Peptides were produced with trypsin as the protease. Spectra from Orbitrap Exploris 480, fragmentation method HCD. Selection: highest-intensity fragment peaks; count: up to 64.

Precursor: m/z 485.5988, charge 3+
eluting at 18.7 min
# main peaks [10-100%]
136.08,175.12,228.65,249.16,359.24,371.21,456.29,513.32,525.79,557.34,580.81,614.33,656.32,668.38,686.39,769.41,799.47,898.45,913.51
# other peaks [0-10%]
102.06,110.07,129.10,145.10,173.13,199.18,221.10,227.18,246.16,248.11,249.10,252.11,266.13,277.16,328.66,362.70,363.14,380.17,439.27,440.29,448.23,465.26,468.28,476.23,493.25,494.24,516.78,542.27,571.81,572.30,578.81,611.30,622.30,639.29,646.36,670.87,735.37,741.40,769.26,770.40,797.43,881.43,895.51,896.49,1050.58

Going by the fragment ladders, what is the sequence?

At charge 3+, a precursor m/z of 485.5988 gives a neutral mass of 1453.775 Da.

For the y series, read from the C-terminus and start from water plus a proton (19.018):
y1 175.12: +156.10 = R
y2 246.16: +71.04 = A
y3 359.24: +113.08 = L/I
y4 456.29: +97.05 = P
y5 557.34: +101.05 = T
y6 686.39: +129.05 = E
y7 799.47: +113.08 = L/I
y8 913.51: +114.04 = N
y9 1050.58: +137.07 = H
Spacing between the final y ion and MH+: 404.20 = a gap that this step does not resolve

The b-ion series, read from the N-terminus, with a start of 1.007 (one proton):
b2 277.16: +276.15 = a gap that may be L/I + Y (this step gives no order)
b4 542.27: +265.11 = a gap that may be H + Q (this step gives no order)
b5 656.32: +114.05 = N
b7 898.45: +242.13 = a gap that may be E + L/I, or K + N (this step gives no order)

Across the two ladders, b 277.16 to the complement of y 1050.58: 128.05 = Q

These steps get as far as [gap 276.15]QHNLETPLAR, leaving the gaps open. L is written for L/I.

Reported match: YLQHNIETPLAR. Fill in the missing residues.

276.15 = YL (calculated 276.147)
Its calculated mass is 1453.768 Da, and the precursor gives 1453.775.

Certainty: 0.99
Annotation: 175.12 is y1 +R, 246.16 is y2 +A, 359.24 is y3 +L, 456.29 is y4 +P, 228.65 is y4 2+, 557.34 is y5 +T, 686.39 is y6 +E, 799.47 is y7 +I, 913.51 is y8 +N, 1050.58 is y9 +H, 525.79 is y9 2+, 646.36 is y11 2+ +LQ, 277.16 is b2 +YL, 542.27 is b4 +QH, 656.32 is b5 +N, 328.66 is b5 2+, 898.45 is b7 +IE, 439.27 is y4-NH3, 668.38 is y6-H2O, 896.49 is y8-NH3, 516.78 is y9-H2O 2+, 580.81 is y10-H2O 2+, 639.29 is b5-NH3, 881.43 is b7-NH3, 249.16 is a2, 252.11 is int. HN, 266.13 is int. QH, 380.17 is int. QHN, 493.25 is int. LQHN, 102.06 is imm(E), 110.07 is imm(H), 136.08 is imm(Y)